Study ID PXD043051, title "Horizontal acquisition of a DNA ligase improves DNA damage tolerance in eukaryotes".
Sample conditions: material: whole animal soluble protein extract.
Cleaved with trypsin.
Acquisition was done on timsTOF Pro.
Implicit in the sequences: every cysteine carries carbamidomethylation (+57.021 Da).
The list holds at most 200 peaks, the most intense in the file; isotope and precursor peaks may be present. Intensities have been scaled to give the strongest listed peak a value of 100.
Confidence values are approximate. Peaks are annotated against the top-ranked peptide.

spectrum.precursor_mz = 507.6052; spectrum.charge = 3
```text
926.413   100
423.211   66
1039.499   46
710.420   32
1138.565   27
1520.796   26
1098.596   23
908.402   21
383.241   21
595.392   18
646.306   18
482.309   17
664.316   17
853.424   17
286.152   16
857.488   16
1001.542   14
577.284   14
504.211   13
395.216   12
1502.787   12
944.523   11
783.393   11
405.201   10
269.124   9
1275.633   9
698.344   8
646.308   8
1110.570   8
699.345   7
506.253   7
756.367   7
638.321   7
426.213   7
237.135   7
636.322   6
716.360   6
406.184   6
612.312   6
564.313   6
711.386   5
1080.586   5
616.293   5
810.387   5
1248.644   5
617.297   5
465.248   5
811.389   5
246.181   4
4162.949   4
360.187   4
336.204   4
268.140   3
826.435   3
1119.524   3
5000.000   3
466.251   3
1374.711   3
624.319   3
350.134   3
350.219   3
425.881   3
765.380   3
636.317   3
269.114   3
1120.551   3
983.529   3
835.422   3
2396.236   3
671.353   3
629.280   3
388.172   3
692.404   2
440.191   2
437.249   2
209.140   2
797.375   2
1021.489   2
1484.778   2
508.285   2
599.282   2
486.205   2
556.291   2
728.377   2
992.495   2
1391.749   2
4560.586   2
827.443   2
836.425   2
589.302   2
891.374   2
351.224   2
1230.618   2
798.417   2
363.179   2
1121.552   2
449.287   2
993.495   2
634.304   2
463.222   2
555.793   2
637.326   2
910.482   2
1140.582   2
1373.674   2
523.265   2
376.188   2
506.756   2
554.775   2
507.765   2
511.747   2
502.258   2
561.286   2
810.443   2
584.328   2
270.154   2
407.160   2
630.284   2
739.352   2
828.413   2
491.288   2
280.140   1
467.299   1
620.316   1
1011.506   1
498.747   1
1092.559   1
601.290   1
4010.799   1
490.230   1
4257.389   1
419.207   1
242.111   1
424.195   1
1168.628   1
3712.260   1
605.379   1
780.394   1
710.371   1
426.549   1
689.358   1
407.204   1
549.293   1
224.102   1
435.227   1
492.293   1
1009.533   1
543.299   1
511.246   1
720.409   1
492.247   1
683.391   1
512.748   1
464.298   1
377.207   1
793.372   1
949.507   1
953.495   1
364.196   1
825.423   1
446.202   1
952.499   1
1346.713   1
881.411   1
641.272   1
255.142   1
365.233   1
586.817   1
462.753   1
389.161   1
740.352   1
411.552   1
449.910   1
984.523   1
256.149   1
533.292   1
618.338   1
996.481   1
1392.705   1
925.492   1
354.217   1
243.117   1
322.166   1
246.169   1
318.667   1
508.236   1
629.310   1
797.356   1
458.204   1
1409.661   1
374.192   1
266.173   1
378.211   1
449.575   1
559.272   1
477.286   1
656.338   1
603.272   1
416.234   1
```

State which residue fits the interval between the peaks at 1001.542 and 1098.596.
The distance between the peaks is 97.054, which fits the residue mass of proline (P), 97.053.

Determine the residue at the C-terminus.
Lysine, written K.

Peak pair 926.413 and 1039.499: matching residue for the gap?
The gap equals 113.086 and corresponds to leucine or isoleucine (L/I), which has a residue mass of 113.084.

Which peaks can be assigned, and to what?
y2 +VK	246.181
y3 +H	383.241
y4 +V	482.309
y5 +I	595.392
y6 +D	710.420
y7 +F	857.488
y8 +S	944.523
y9 +G	1001.542
y10 +P	1098.596
y12 +RH	1391.749
b2 +ER	286.152
b3 +H	423.211
b5 +PG	577.284
b6 +S	664.316
b8 +FD	926.413
b9 +I	1039.499
b10 +V	1138.565
b11 +H	1275.633
b11 2+	638.321
y3-H2O	365.233
y4-H2O	464.298
y6-H2O	692.404
y9-H2O	983.529
y10-H2O	1080.586
b2-H2O	268.140
b2-NH3	269.124
b3-H2O	405.201
b3-NH3	406.184
b4-H2O	502.258
b5-H2O	559.272
b5-H2O 2+	280.140
b6-H2O	646.306
b7-H2O	793.372
b8-H2O	908.402
b9-H2O	1021.489
b9-H2O 2+	511.246
b10-H2O	1120.551
b11-H2O 2+	629.310
a3	395.216
a5	549.293
a6	636.322
a9	1011.506
a10	1110.570
precursor	1520.796
int. VH-CO	209.140
int. VH	237.135
int. VHV	336.204
int. SFD	350.134
int. IVH	350.219
int. FDI	376.188
int. GSFD	407.160
int. IVHV	449.287
int. SFDI	463.222
int. DIVH	465.248
int. PGSFD	504.211
int. PGSFDI	617.297
a6 isotope	637.326
b10-H2O isotope	1121.552

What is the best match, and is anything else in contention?
ERHPGSFDIVHVK
Match probability: 99%

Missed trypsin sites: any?
The number of missed sites is 1: after R2.

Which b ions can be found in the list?
b2, b3, b5, b6, b8, b9, b10 and b11.

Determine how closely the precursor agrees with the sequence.
With a calculated m/z of 507.6038, the error comes to +2.8 ppm.